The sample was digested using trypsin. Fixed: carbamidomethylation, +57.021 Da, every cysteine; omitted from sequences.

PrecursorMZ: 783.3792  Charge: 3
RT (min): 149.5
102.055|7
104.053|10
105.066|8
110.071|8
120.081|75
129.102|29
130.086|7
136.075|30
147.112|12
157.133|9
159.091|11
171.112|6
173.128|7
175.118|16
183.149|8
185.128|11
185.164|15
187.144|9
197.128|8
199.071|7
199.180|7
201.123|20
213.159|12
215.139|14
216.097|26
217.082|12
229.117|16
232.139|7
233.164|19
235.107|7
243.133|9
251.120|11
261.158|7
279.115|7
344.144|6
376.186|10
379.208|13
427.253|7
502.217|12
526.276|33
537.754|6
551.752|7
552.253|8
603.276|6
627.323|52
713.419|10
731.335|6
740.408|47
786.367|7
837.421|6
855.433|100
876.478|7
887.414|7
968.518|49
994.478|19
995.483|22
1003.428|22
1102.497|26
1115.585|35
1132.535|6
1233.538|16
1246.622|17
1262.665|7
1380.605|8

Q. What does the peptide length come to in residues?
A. 20 residues long.

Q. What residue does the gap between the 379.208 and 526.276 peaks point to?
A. Gap of 147.068 observed, consistent with residue mass 147.068 for phenylalanine (F).

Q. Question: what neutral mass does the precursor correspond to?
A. Computed: 2347.116 Da. Method: (m/z − 1.00728) × 3.

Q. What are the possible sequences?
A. SQTGEQKDEVMFIDLTFFGR [0.99]

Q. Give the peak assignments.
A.
175.118 y1
232.139 y2
379.208 y3
526.276 y4
627.323 y5
740.408 y6
855.433 y7
968.518 y8
1115.585 y9
1246.622 y10
216.097 b2
1003.428 b9
502.217 b9(2+)
1102.497 b10
551.752 b10(2+)
1233.538 b11
1380.605 b12
837.421 y7-H2O
199.071 b2-NH3
187.144 internal LT-CO
197.128 internal LT-H2O
201.123 internal EV-CO
215.139 internal LT
229.117 internal EV
233.164 internal FI-CO
251.120 internal MF-CO
261.158 internal FI
279.115 internal MF
344.144 internal DEV
376.186 internal FID
102.055 imm(E)
104.053 imm(M)
120.081 imm(F)
552.253 b10(2+)+i

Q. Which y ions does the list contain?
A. y1, y2, y3, y4, y5, y6, y7, y8, y9 and y10.

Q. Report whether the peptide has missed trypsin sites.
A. 1; cleavage was missed after K7.

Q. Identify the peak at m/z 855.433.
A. The peak at m/z 855.433 is the ion y7, which here means the last 7 residues (DLTFFGR), charge 1+.